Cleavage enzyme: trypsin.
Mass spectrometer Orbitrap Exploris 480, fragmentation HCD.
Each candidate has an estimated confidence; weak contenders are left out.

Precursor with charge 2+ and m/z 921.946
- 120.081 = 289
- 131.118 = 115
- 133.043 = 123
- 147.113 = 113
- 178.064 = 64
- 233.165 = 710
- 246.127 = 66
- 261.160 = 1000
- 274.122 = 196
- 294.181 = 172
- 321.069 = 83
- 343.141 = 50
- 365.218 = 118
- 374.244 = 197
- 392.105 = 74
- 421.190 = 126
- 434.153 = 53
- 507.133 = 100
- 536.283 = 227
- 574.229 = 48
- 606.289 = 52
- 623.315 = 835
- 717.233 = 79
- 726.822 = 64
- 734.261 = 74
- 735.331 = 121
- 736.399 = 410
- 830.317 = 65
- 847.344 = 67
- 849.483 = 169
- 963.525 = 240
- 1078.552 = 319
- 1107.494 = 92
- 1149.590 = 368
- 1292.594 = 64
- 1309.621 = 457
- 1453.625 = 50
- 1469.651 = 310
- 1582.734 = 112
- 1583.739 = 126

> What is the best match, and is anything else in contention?
1. LFLC[+57.0215]C[+57.0215]ADNLISGNAFK | 99%

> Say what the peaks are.
261.160 is b2, 623.315 is y6, 233.165 is a2, 1309.621 is y12, 736.399 is y7, 1149.590 is y11, 1078.552 is y10, 1469.651 is y13, 120.081 is F immonium, 963.525 is y9, 536.283 is y5, 374.244 is b3, 274.122 is int LC[+57.0215], 294.181 is y2, 849.483 is y8, 421.190 is int FLC[+57.0215], 1583.739 is y14 M+1, 133.043 is C(cam) immonium, 735.331 is y13++, 365.218 is y3, 147.113 is y1, 1582.734 is y14, 507.133 is int C[+57.0215]C[+57.0215]AD, 1107.494 is b9, 321.069 is int C[+57.0215]C[+57.0215], 392.105 is int C[+57.0215]C[+57.0215]A, 246.127 is int LC[+57.0215]-CO, 1292.594 is y12-NH3, 726.822 is y13-NH3++, 434.153 is int LC[+57.0215]C[+57.0215], 606.289 is y6-NH3